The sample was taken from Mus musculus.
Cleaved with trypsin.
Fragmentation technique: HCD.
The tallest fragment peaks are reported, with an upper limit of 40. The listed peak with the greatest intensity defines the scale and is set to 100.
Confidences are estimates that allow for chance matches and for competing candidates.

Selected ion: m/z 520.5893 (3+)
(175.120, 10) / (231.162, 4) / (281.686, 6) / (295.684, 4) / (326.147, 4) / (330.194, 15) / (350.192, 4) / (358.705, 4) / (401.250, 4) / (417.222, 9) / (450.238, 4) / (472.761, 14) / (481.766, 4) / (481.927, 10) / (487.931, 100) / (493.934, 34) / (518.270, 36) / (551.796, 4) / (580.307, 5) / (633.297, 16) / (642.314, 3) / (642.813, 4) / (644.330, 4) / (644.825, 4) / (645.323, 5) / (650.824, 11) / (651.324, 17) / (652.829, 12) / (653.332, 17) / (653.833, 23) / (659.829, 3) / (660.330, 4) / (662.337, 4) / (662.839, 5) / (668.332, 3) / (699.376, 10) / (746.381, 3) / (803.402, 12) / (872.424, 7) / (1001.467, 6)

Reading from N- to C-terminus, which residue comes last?
Arginine (R)

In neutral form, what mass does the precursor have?
1558.746 Da [(m/z − 1.00728) × 3].

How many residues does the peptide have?
Number of residues: 11.

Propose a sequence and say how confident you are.
(+304.21)-RES(+79.97)GLDTGGQR, probability 99%

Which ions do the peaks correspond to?
175.120  y1+
231.162  b1++
295.684  b2++
330.194  b3-H3PO4++
358.705  b4-H3PO4++
417.222  y4+
472.761  b6-H3PO4++
487.931  parent-H3PO4+++
518.270  y5+
551.796  b8-H3PO4++
580.307  b9-H3PO4++
633.297  y6+
644.330  b10-H3PO4++
746.381  y7+
803.402  y8+
872.424  y9-H3PO4+
1001.467  y10-H3PO4+

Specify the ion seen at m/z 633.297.
The m/z 633.297 peak is y6+, meaning the last 6 residues (DTGGQR), charge 1+.

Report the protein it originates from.
Potassium voltage-gated channel subfamily A member 5 (Kcna5, Q61762), residues 533 to 543.

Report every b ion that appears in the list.
b1 and b2.